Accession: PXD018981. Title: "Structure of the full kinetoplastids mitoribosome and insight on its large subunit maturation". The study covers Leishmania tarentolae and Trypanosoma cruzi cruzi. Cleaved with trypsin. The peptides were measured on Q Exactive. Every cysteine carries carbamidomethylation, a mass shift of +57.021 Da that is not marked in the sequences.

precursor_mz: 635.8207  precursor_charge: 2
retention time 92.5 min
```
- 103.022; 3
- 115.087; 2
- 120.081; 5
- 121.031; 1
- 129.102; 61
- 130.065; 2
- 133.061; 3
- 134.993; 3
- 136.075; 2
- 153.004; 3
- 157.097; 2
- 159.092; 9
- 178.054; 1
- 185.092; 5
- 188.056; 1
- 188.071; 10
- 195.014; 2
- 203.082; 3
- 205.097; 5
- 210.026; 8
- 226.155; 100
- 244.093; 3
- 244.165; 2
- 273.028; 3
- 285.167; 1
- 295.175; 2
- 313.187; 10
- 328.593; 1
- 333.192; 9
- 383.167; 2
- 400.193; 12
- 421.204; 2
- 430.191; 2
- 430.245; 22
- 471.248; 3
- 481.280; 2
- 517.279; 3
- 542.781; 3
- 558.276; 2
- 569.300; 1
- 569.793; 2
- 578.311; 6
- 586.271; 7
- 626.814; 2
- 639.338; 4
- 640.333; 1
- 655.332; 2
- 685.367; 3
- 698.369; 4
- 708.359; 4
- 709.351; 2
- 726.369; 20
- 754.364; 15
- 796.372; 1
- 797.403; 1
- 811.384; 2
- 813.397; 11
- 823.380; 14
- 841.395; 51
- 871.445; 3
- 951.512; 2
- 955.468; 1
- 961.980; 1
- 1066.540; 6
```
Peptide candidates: {"DQRWPASPKW": "99%"}
Mods: none
Molecular formula: C59H83N17O15
Monoisotopic mass: 1269.6255 Da
Precursor mass error: +1.1 ppm
Species: Leishmania tarentolae
Precursor neutral mass: 1269.627 Da
Fragment matches:
159.092,imm(W)
205.097,y(1)
244.093,b(2)
295.175,int(SPK-H2O)
313.187,int(SPK)
333.192,y(2)
383.167,b(3)-NH3
400.193,b(3)
421.204,b(7) 2+
430.245,y(3)
471.248,int(QRW)
481.280,int(PASPK)
517.279,y(4)
558.276,a(4)
569.300,y(9)-H2O 2+
569.793,y(9)-NH3 2+
578.311,y(9) 2+
586.271,b(4)
626.814,p-H2O 2+
685.367,y(6)
726.369,a(6)
754.364,b(6)
813.397,a(7)
823.380,b(7)-H2O
841.395,b(7)
871.445,y(7)
1066.540,b(9)